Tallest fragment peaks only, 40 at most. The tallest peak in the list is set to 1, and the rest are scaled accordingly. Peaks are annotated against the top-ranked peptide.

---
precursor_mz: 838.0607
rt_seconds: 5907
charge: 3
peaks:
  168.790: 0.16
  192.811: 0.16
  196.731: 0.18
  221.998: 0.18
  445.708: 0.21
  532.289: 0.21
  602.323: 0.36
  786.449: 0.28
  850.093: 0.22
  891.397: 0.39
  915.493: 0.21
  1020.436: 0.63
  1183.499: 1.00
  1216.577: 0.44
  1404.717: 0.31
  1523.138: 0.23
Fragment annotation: {"y5": 602.323, "b6": 786.449, "y7": 891.397, "b7": 915.493, "y8": 1020.436, "y9": 1183.499, "b10": 1216.577}
First choice: [Carbamidomethyl]-IFNIQLEDEGIYEC[Carbamidomethyl]EAENIR
Estimated confidence: long shot, 30%

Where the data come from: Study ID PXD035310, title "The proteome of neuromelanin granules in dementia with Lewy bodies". Derived from Homo sapiens. The peptides come from proteins digested with trypsin. Fragment spectra were generated by HCD and measured on Orbitrap Fusion Lumos.